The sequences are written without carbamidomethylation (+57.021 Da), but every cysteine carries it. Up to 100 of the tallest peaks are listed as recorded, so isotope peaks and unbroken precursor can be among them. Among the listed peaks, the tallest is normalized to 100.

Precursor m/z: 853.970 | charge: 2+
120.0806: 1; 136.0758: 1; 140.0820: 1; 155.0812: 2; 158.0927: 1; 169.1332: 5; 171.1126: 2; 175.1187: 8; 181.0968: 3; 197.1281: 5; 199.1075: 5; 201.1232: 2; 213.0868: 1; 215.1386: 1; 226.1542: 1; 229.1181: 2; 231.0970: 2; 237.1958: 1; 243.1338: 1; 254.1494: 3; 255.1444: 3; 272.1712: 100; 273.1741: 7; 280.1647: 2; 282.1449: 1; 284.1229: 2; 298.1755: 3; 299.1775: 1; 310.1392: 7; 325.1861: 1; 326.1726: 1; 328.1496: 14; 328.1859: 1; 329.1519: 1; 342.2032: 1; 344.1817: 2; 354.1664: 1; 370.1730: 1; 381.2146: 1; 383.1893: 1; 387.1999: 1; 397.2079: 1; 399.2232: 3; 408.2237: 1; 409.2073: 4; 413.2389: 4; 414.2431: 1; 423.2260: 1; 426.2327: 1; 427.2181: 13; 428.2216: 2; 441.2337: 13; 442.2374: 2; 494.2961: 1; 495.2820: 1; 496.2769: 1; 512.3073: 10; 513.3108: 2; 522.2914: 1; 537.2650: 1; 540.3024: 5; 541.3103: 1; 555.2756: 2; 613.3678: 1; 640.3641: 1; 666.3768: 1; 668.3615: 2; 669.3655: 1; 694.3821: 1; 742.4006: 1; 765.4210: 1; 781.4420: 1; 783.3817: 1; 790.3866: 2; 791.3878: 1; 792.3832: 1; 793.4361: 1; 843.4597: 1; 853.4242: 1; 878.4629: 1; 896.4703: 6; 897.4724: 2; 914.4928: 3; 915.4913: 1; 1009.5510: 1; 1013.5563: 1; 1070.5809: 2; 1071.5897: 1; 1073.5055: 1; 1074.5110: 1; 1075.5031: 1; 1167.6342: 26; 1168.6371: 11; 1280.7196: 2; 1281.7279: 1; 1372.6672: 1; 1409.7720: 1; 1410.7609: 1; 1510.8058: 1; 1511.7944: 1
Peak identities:
ion	m/z
y2	272.1712
y11	1167.6342
internal-PTE	328.1496
b4	427.2181
internal-PTEL	441.2337
y11+i	1168.6371
a5	512.3073
y1	175.1187
y2+i	273.1741
internal-PTE-H2O	310.1392
b2	197.1281
internal-PT	199.1075
b5	540.3024
a2	169.1332
b4-H2O	409.2073
y8	914.4928
b3	298.1755
y2-NH3	255.1444
a4	399.2232
internal-PGV	254.1494
internal-PT-H2O	181.0968
y10	1070.5809
internal-VA	171.1126
internal-PG	155.0812
b3-H2O	280.1647
internal-PGVATE	555.2756
y12	1280.7196
internal-LD-CO	201.1232
internal-LD	229.1181
internal-TE	231.0970
internal-TEL	344.1817
b4+i	428.2216
a5+i	513.3108
internal-PTEL+i	442.2374
y14	1510.8058
y7	843.4597
internal-PGVA	325.1861
y5	613.3678
b7	694.3821
b5-H2O	522.2914
internal-PTE+i	329.1519
y12+i	1281.7279
y8+i	915.4913
internal-EL	243.1338
y13	1409.7720
b5+i	541.3103
y1-NH3	158.0927
internal-ELPG	397.2079
internal-EL-CO	215.1386
internal-DP	213.0868
y9	1013.5563
internal-PGVAT	426.2327
internal-ILD	342.2032
internal-LDP	326.1726
b3+i	299.1775
y10+i	1071.5897
y3	387.1999
a7	666.3768
y3-NH3	370.1730
Best match: VPTELPGVATEILDPR
Reliability: 99%
Modified residues: none | Calculated monoisotopic mass: 1705.9251 Da | Intensity explained: 86% | Bond coverage: 12 of 15 | Neutral mass: 1705.925 Da | Residues whose order the peaks leave open: V1-P2, T10-E11

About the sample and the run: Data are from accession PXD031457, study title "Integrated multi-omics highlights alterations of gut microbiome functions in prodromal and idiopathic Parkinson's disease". The sample: organism: human gut metagenome; material: feces. The protein sample was treated with trypsin for digestion. Acquired on Q Exactive HF.